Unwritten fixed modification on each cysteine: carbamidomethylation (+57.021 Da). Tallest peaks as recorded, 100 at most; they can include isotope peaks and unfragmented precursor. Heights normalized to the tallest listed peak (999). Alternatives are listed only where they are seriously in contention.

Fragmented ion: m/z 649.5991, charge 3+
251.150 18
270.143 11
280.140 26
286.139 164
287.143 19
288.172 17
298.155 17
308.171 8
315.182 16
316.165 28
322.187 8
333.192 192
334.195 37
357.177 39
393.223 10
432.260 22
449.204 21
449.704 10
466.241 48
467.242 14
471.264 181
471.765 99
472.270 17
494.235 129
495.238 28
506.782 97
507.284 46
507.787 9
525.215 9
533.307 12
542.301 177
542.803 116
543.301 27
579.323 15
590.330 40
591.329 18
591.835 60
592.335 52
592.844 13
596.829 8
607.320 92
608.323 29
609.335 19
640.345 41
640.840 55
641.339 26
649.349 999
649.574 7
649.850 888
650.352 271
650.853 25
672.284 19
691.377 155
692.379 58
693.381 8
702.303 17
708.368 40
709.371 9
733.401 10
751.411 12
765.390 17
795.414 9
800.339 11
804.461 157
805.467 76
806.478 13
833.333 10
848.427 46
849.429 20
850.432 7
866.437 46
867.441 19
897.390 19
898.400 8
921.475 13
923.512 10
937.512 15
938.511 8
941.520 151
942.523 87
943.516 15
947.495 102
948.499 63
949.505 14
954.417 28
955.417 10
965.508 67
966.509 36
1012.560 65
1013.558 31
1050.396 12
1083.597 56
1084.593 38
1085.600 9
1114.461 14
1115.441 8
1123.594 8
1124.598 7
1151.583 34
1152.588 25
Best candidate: VAHFCSMCGPQFCSMK - fairly high
PTMs: only the fixed ones
Molecular formula: C81H123N23O23S5
Calculated monoisotopic mass: 1945.7766 Da
Mass error: -0.6 ppm
Intensity explained: 3%
Protein's organism: Myxococcus xanthus
Marked peaks:
954.42	y8
449.20	y7(2+)
897.39	y7
672.28	y5
702.30	b6
1114.46	y9
1050.40	b9
800.34	y6
833.33	b7
955.42	y8 13C
449.70	y7(2+) 13C
525.22	y4
308.17	b3
898.40	y7 13C

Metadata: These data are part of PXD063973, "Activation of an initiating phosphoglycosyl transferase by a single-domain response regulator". This sample is of Myxococcus xanthus DK 1622 origin. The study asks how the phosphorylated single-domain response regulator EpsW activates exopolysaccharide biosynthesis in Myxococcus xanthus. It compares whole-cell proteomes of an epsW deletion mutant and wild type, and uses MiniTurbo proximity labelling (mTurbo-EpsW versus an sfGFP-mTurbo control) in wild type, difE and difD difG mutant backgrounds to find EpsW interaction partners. The sample: strain: DK1622 background; material: cells. Peptides were produced with trypsin as the protease. Instrument: Orbitrap Exploris 480 (fragmentation by HCD).